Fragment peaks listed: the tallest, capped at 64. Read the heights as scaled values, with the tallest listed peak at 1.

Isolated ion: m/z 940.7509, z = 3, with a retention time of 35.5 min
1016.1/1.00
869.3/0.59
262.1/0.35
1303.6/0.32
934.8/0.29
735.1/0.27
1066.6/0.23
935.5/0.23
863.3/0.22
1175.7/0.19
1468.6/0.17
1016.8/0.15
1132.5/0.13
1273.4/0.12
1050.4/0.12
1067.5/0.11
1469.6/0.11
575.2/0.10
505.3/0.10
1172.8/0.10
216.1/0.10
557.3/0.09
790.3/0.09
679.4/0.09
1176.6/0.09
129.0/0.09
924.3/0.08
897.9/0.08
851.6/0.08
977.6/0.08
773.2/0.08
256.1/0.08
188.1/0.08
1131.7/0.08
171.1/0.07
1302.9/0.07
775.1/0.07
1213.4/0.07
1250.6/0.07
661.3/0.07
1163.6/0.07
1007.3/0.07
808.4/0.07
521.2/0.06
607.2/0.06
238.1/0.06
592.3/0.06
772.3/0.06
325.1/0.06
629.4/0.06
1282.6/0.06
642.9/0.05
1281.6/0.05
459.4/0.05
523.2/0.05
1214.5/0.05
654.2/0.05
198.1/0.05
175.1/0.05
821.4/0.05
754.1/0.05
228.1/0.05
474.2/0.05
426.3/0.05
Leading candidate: QSPGTSMTPSSGSFPSAYDQQSSKDSR
Reliability: firm
Mods: none; Mass error: +0.2 ppm; Source protein: Phosphorylase b kinase regulatory subunit alpha, skeletal muscle isoform (PHKA1, P46020); Taxon: Homo sapiens; Precursor neutral mass: 2819.231 Da; Stretches of unproven order: Q1-S2, P3-T5, P9-S10, S11-S13, P15-S16, A17-Y18, K24-D25
Labelled peaks:
* 175.1 = y1+
* 188.1 = a2+
* 198.1 = b2-H2O+
* 216.1 = b2+
* 262.1 = y2+
* 505.3 = y4+
* 575.2 = y5-NH3+
* 592.3 = y5+
* 642.9 = y11++
* 679.4 = y6+
* 735.1 = y13++
* 772.3 = b8-H2O+
* 773.2 = b8-NH3+
* 790.3 = b8+
* 808.4 = y14++
* 869.3 = y25+++ or b9-H2O+
* 924.3 = y17++
* 935.5 = y8+
* 1016.1 = y19++
* 1050.4 = y9+
* 1066.6 = y20++
* 1132.5 = y21++
* 1175.7 = y22++
* 1468.6 = y13+
* 1469.6 = y13+ isotope

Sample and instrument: The sample was taken from Homo sapiens. Proteolysis was carried out with trypsin. Acquisition details: instrument Orbitrap Fusion, fragmentation HCD. Fragment m/z values are accurate only to about 0.5.